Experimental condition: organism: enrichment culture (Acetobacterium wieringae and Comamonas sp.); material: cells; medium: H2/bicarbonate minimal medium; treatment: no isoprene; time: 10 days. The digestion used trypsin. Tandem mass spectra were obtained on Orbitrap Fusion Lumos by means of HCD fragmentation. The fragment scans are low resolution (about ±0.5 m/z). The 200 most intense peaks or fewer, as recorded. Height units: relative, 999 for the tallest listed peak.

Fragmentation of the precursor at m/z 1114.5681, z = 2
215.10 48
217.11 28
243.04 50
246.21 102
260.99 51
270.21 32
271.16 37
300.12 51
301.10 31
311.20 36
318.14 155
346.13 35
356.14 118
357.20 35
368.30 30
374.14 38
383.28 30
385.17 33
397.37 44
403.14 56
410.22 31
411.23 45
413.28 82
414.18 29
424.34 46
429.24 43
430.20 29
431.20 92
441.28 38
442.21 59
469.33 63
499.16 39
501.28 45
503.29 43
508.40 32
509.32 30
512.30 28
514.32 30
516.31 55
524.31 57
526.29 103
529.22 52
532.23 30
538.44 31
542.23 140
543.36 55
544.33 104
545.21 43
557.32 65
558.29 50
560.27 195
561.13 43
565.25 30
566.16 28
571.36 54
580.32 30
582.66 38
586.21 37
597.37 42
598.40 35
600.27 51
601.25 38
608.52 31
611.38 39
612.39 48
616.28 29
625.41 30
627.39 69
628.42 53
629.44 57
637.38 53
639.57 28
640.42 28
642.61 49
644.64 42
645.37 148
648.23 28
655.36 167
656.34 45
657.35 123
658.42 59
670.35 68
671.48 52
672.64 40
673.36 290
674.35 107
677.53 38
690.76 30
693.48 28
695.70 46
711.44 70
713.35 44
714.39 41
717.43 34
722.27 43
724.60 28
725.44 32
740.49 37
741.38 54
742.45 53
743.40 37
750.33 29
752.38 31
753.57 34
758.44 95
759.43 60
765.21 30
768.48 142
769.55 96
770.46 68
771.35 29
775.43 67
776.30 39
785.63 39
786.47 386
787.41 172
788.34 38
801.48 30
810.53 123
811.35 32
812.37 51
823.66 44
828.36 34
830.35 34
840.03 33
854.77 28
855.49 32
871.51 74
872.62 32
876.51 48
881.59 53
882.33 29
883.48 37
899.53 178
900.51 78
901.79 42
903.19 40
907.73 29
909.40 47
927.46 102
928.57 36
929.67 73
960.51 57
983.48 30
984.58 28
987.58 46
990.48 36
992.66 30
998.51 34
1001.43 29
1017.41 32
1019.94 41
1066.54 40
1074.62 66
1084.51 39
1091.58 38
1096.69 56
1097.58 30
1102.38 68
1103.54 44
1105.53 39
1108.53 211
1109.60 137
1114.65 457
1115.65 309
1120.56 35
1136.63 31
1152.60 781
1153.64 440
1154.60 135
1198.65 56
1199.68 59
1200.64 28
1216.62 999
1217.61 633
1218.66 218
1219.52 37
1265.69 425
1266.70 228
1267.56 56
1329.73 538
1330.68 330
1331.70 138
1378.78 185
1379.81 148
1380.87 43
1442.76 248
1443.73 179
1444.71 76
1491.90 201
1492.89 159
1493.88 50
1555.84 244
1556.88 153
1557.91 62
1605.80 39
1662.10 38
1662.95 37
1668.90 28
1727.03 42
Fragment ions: 246.21 = y2 +AR | 565.25 = y5 +GM(+15.99)D | 775.43 = y7 +PL | 876.51 = y8 +T | 990.48 = y9 +N | 1216.62 = y11 +PE | 1329.73 = y12 +L | 1442.76 = y13 +I | 1555.84 = y14 +L | 1668.90 = y15 +I | 374.14 = b3 +EIM | 503.29 = b4 +E | 560.27 = b5 +G | 673.36 = b6 +I | 786.47 = b7 +L | 899.53 = b8 +I | 356.14 = b3-18 | 542.23 = b5-18 | 655.36 = b6-18 | 768.48 = b7-18 | 881.59 = b8-18 | 532.23 = a5 | 645.37 = a6 | 758.44 = a7 | 871.51 = a8 | 357.20 = b3-18 M+1 | 543.36 = b5-18 M+1 | 561.13 = b5 M+1 | 656.34 = b6-18 M+1 | 674.35 = b6 M+1 | 776.30 = y7 M+1 | 787.41 = b7 M+1 | 900.51 = b8 M+1 | 1217.61 = y11 M+1 | 1330.68 = y12 M+1 | 1443.73 = y13 M+1 | 1556.88 = y14 M+1
ID: EIMEGILILPENTPLGM(+15.99)DAR - secure
Molecular formula: C96H162N24O32S2
Calculated mass: 2227.1228 Da
Share of listed intensity explained: 37%
Measured neutral mass: 2227.122 Da